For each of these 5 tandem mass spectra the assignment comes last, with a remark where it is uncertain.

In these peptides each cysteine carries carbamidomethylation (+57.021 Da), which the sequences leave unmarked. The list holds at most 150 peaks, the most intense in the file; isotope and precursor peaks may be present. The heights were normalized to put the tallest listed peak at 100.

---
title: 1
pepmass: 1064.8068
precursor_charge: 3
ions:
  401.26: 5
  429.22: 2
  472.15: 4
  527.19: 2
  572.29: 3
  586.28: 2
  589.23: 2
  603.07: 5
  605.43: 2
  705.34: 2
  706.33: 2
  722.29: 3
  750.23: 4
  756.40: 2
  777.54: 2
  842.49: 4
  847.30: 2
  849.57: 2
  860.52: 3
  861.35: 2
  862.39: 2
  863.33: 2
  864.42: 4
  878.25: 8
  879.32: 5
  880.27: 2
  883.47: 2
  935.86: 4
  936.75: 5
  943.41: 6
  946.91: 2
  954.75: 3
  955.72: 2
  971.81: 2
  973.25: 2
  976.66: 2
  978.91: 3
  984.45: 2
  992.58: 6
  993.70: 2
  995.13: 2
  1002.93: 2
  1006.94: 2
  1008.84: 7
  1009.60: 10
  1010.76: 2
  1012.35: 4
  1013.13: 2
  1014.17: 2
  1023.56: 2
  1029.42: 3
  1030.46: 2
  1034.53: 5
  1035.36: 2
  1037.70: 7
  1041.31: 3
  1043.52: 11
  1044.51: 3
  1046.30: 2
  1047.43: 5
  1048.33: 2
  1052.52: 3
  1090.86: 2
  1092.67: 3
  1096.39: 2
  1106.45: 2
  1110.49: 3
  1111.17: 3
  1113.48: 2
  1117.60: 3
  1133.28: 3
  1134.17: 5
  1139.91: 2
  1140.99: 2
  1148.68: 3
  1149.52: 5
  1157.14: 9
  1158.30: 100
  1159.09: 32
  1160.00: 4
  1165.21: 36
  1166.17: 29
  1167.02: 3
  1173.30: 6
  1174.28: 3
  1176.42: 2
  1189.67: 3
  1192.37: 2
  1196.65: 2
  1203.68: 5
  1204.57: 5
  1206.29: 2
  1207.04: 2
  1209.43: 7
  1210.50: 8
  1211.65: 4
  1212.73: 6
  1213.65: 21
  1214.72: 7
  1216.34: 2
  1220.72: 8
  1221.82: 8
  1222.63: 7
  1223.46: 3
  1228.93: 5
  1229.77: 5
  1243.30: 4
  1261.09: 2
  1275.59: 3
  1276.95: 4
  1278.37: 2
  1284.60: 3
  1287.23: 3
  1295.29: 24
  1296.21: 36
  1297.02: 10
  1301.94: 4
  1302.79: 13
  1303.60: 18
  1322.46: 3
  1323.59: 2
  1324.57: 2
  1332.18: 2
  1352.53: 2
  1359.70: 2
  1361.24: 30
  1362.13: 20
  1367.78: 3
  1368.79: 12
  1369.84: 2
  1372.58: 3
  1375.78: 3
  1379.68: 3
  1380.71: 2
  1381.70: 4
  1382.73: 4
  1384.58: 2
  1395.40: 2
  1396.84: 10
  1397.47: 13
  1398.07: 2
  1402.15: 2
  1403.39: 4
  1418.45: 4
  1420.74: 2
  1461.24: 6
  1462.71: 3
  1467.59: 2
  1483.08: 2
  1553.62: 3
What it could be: unidentified
Measured neutral mass: 3191.399 Da

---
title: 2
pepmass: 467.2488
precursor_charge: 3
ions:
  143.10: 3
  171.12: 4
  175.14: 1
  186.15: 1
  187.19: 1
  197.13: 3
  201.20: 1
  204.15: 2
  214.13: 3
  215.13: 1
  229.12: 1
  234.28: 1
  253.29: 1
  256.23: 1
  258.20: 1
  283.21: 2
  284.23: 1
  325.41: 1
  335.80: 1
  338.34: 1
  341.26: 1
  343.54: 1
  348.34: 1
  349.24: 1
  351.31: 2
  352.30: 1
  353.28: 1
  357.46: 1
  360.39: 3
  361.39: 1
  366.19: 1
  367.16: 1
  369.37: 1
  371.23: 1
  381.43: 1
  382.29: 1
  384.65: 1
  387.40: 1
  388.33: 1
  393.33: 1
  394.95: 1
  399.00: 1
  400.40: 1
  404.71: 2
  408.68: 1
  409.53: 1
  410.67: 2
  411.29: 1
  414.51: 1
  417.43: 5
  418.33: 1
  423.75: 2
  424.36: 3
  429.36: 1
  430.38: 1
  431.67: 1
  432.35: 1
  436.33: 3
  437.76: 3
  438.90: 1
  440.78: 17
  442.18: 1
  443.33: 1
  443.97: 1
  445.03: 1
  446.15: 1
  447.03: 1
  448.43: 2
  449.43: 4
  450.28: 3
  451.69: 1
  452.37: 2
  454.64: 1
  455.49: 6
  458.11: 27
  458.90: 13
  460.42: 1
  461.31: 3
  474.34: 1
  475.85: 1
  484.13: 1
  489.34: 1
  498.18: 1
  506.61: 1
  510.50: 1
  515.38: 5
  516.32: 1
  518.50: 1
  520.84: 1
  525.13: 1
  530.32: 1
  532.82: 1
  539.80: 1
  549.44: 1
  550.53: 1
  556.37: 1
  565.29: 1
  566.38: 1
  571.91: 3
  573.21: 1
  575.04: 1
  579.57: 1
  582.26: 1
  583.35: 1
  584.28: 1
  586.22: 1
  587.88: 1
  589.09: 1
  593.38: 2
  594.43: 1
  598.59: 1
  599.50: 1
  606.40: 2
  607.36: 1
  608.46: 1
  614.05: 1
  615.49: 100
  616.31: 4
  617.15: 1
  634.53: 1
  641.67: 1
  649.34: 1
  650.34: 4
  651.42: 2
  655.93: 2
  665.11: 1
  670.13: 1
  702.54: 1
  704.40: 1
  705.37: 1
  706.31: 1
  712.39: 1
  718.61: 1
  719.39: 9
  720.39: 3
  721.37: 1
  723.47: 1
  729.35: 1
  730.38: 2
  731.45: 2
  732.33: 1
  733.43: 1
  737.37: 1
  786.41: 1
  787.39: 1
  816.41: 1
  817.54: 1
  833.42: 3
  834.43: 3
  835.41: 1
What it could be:
  AVSLNEHPTIYR (90%)
Bonds covered: 4 of 11
Measured neutral mass: 1398.725 Da
Labelled peaks: 143.10 -> a2, 171.12 -> b2, 458.11 -> y7²⁺, 515.38 -> y8²⁺, 571.91 -> y9²⁺, 615.49 -> y10²⁺

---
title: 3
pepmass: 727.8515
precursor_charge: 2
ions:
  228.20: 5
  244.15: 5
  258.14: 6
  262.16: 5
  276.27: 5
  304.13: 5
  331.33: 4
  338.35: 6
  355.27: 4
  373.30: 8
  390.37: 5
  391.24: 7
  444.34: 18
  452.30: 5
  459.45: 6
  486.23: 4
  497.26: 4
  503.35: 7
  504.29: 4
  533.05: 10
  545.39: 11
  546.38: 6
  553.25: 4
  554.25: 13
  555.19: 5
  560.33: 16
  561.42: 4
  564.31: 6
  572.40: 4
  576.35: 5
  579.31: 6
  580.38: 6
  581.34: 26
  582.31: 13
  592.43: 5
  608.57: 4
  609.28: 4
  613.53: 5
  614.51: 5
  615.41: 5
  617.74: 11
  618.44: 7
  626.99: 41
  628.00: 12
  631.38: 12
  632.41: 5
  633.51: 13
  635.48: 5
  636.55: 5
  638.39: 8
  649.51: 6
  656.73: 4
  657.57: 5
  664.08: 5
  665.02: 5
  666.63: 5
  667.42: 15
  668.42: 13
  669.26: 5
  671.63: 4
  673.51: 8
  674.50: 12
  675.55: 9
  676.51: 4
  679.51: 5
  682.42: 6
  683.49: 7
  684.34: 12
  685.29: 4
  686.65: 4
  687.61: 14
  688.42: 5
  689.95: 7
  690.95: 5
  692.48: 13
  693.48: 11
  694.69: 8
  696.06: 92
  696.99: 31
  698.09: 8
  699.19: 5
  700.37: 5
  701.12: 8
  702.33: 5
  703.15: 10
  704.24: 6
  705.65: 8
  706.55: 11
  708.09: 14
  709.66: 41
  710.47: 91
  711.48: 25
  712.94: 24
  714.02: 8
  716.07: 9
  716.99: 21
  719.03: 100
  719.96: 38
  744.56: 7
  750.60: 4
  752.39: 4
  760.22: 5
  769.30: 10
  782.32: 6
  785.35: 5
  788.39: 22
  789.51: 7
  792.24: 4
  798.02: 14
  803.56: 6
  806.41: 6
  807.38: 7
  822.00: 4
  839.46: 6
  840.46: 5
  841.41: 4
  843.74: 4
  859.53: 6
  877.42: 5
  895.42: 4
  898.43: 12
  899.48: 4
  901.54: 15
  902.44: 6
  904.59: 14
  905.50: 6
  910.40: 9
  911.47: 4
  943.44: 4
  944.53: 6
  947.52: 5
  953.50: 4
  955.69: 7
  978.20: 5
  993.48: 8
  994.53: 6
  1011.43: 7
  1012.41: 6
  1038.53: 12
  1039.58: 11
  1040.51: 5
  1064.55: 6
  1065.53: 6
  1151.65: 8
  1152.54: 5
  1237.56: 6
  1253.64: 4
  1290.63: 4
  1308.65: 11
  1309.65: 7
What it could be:
  [Acetyl]-M[Oxidation]NLHINETPAEK (99%)
Bonds covered: 9 of 11
Measured neutral mass: 1453.688 Da
Labelled peaks: 304.13 -> b2, 444.34 -> y4, 545.39 -> y5, 554.25 -> b4, 555.19 -> b4 13C, 633.51 -> y11²⁺, 667.42 -> b5, 674.50 -> y6, 719.03 -> precursor-H2O²⁺, 788.39 -> y7, 789.51 -> y7 13C, 901.54 -> y8, 902.44 -> y8 13C, 910.40 -> b7, 911.47 -> b7 13C, 993.48 -> b8-H2O, 1011.43 -> b8, 1038.53 -> y9, 1151.65 -> y10, 1152.54 -> y10 13C, 1290.63 -> b11-H2O, 1308.65 -> b11, 1309.65 -> b11 13C

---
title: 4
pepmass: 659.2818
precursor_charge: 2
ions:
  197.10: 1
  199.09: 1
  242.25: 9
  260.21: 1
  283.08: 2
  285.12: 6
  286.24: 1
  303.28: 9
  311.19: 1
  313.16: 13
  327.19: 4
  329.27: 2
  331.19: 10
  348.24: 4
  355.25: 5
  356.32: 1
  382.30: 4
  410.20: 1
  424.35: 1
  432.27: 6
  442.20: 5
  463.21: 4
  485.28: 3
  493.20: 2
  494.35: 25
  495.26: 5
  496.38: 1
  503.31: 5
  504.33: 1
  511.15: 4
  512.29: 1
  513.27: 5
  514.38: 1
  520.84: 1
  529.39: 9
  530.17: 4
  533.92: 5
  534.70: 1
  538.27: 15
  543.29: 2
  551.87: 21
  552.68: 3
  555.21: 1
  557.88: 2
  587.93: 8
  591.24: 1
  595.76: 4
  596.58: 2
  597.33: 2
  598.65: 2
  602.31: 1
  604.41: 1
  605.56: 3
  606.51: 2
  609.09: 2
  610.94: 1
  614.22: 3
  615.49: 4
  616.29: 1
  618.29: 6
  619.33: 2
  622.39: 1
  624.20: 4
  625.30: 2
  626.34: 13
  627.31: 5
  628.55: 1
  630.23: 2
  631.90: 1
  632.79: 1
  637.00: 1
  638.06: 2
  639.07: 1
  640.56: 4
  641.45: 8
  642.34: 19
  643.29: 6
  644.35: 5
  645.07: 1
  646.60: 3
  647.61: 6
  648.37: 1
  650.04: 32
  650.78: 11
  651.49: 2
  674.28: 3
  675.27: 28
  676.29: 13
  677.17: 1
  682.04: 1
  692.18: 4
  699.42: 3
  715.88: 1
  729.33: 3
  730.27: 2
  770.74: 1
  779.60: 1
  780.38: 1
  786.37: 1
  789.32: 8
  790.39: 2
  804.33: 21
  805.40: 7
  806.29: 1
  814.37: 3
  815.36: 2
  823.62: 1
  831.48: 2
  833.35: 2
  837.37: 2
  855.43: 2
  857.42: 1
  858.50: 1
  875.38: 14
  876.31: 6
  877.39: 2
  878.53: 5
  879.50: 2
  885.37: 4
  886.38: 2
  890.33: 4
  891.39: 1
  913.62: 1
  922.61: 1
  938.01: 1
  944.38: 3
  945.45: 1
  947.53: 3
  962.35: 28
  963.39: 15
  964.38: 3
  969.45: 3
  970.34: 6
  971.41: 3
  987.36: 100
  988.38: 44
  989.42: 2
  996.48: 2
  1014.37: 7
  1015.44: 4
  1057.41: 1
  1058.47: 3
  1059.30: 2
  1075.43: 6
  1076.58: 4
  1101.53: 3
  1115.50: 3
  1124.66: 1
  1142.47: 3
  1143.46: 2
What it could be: unassigned
Measured neutral mass: 1316.549 Da

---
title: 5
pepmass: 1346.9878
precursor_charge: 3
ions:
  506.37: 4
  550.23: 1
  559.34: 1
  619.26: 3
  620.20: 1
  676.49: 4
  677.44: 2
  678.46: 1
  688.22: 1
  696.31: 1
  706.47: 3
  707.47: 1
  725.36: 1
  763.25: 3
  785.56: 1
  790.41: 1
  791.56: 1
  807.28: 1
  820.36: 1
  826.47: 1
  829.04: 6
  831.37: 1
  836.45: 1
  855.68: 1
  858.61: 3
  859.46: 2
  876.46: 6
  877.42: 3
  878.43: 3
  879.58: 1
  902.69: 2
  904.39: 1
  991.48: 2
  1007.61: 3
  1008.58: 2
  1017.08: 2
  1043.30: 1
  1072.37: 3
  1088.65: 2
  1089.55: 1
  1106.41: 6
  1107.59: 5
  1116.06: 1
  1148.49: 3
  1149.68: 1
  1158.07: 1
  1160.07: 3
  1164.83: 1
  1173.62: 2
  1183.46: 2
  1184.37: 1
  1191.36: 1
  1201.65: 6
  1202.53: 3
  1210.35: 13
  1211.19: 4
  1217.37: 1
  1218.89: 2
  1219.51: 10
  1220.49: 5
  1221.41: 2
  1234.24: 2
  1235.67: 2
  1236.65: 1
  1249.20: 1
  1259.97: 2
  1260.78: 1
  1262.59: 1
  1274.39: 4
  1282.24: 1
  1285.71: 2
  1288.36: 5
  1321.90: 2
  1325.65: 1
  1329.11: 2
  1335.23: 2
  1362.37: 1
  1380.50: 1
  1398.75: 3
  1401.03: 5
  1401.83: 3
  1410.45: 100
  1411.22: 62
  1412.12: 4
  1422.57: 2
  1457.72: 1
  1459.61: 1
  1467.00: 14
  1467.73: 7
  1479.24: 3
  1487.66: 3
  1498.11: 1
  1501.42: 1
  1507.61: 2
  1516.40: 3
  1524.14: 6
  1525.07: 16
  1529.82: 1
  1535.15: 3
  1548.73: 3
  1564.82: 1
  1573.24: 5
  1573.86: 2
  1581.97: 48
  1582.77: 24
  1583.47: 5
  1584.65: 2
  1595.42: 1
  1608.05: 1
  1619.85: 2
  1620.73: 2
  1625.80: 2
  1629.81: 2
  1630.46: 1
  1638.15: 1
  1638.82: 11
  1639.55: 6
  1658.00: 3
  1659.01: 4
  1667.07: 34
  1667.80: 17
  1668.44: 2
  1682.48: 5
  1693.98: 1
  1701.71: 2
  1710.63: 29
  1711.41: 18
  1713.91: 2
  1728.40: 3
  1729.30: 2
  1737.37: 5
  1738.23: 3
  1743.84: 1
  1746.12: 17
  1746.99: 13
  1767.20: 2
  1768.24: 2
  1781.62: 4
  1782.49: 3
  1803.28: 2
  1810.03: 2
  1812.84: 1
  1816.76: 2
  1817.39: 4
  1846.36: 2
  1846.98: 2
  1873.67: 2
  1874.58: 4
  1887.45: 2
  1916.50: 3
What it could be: unknown
Measured neutral mass: 4037.942 Da

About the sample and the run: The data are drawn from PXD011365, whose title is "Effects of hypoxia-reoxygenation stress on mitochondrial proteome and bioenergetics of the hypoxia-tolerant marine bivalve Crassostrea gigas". Sample origin: Magallana gigas. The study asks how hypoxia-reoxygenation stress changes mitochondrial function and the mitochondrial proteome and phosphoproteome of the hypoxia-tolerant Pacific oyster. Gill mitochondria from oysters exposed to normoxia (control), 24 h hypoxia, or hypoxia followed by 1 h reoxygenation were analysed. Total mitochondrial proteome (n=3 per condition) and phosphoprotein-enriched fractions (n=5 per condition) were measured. enzyme=trypsin. Low-resolution MS/MS; allow 0.5 m/z on fragment masses.